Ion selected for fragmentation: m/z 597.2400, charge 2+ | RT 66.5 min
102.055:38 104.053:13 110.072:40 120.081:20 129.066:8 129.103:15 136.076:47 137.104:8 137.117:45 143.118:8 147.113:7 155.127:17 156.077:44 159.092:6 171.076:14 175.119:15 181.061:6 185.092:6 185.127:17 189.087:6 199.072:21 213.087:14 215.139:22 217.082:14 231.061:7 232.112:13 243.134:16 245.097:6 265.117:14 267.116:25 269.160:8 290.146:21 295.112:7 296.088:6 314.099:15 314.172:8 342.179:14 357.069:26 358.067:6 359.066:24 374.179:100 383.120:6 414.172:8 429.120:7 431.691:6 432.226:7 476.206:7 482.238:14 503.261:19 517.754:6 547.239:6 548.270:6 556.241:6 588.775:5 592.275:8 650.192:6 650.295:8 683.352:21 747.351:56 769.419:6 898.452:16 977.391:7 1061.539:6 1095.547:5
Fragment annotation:
y6++ 374.179
y6 747.351
Y immonium 136.076
y1 156.077
H immonium 110.072
a1 102.055
y6-CH4SO 683.352
b2-H2O 199.072
y4 503.261
b3-H2O 314.099
int(DP) 213.087
b2 217.082
y6-CH4SO++ 342.179
M immonium 104.053
y2 269.160
y5 650.295
y3 432.226
int(DD) 231.061
b4-H2O 429.120
y8 977.391
int(PM(+15.99)) 245.097
y7++ 431.691
int(DP-CO) 185.092
a2 189.087
Interpretation: ESDDPM(+15.99)AYIH
Match probability: 99%
PTMs: oxidation on M6
Calculated monoisotopic mass: 1192.4707 Da
Matched intensity: 52%
Bond coverage: 8 of 9
Taxon: Homo sapiens
Observed mass: 1192.465 Da
Residues whose order the peaks leave open: E1-S2

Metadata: The biological source of the sample is Homo sapiens. Fragmentation: HCD.